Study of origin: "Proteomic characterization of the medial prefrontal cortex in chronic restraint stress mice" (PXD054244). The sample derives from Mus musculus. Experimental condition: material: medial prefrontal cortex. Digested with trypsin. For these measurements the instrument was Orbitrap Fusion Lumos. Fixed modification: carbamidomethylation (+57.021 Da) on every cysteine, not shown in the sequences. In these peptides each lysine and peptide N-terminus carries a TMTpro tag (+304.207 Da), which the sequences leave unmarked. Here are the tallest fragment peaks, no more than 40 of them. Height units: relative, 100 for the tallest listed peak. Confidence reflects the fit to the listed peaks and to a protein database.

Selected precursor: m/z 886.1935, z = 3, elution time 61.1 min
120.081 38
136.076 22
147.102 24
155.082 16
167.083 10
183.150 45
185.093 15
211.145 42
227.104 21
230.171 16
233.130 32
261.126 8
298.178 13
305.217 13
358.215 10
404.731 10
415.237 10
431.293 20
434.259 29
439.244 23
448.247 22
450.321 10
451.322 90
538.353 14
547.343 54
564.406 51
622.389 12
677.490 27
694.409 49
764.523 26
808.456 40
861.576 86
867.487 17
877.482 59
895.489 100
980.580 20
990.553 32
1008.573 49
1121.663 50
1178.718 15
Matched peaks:
120.081  immonium F
136.076  immonium Y
155.082  internal GP
167.083  internal PS-H2O
183.150  internal IP-CO
185.093  internal PS
211.145  internal IP
233.130  internal PY-CO
261.126  internal PY
298.178  internal PSL
305.217  tag ion
358.215  internal PLF
415.237  internal PLFG
431.293  y5++
434.259  b1
451.322  y1
547.343  b2
564.406  y2
677.490  y3
694.409  b3
764.523  y4
808.456  b4
861.576  y5
877.482  b5-H2O
895.489  b5
980.580  a6
990.553  b6-H2O
1008.573  b6
1121.663  b7
1178.718  y8
Top candidate: ELFNSIIPLFGPYPSLLK, 0.99
Mods: only the fixed ones
Formula: C117[13C]14H204N22[15N]4O31
Calculated monoisotopic mass: 2655.5537 Da
Error: +1.9 ppm
Explained intensity: 86%
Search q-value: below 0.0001
Source protein: Dedicator of cytokinesis protein 4 (Dock4, P59764)
Position in protein: 1129-1146
Species: Mus musculus
Order taken from the database: P8-F10, G11-Y13